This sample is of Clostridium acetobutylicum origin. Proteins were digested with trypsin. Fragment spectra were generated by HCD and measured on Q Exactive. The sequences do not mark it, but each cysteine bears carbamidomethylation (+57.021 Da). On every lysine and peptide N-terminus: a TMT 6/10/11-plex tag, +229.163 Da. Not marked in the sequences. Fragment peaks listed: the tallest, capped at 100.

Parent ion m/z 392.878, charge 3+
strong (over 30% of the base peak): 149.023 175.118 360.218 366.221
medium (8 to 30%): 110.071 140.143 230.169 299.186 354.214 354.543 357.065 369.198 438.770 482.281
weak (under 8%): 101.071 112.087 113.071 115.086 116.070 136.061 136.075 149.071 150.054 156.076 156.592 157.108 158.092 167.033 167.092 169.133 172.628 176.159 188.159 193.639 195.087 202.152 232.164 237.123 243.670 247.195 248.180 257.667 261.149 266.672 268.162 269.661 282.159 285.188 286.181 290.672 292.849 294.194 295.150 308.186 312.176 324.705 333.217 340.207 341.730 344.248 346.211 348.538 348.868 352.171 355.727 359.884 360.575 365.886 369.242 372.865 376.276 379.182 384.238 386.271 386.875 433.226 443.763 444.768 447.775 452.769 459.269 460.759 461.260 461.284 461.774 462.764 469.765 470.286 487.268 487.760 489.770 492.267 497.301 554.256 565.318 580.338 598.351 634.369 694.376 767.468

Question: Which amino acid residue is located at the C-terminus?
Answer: It is arginine (R).

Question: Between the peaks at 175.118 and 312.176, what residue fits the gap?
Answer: The gap amounts to 137.058; the matching residue is histidine (H) at residue mass 137.059.

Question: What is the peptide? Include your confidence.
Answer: RQT[Phospho]IGHR
Confidence: almost certain

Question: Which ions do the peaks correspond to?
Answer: Q immonium at 101.071 | H immonium at 110.071 | R-NH3 immonium at 112.087 | y2 2+ at 156.592 | y1-H2O at 157.108 | y1-NH3 at 158.092 | GH-CO internal at 167.092 | y1 at 175.118 | b1 2+ at 193.639 | GH internal at 195.087 | whole tag at 230.169 | b2 2+ at 257.667 | y2-NH3 at 295.150 | b3-H3PO4 2+ at 299.186 | y2 at 312.176 | y3-NH3 at 352.171 | b4-H3PO4 2+ at 355.727 | p-H3PO4 3+ at 360.218 | y3 at 369.198 | b5-H3PO4 2+ at 384.238 | b1 at 386.271 | p-H2O 3+ at 386.875 | b5 2+ at 433.226 | b6-H3PO4 2+ at 452.769 | y4 at 482.281 | b2-NH3 at 497.301 | y5-H3PO4 at 565.318 | b5-H3PO4 at 767.468

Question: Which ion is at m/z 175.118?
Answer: The peak at m/z 175.118 comes from y1, that is, the last residue (R), charge 1+.

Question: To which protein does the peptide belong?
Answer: Phenylalanine--tRNA ligase alpha subunit (pheS, Q97GK9), residues 101 to 107.

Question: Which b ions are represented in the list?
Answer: b1, b2 and b5.

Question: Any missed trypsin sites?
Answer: Yes, 1; the enzyme did not cut after R1.